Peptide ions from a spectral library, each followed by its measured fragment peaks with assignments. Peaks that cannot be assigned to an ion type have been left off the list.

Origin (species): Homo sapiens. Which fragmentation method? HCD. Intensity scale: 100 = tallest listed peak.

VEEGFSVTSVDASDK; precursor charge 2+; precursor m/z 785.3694
102.056	10	imm E
120.081	62	imm F
129.103	54	y1-H2O
130.087	9	y1-NH3
147.113	24	y1
187.072	11	int(EG)
187.108	9	int(SV)
201.124	100	a2
229.119	93	b2
241.080	9	int(EE-H2O)
259.093	11	int(EE)
262.140	12	y2
316.115	9	int(EEG)
349.173	25	y3
420.208	34	y4
535.232	50	y5
634.301	22	y6
721.339	39	y7
822.384	99	y8
921.449	37	y9
1008.482	80	y10
1212.576	35	y12
1341.610	23	y13
Chance of being right: 99%

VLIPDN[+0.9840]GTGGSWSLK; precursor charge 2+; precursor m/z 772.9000
129.102	17	y1-H2O
147.113	14	y1
159.091	9	imm W
185.165	55	a2
201.123	35	int(SL)
213.087	12	int(PD)
213.159	99	b2
328.114	9	int(PDN[+0.9840])
601.276	11	y12-H2O^2+
610.282	67	y12^2+
666.824	8	y13^2+
734.382	17	y7
892.450	19	y9
1007.477	23	y10
1122.503	19	y11
1219.558	100	y12
Chance of being right: 99%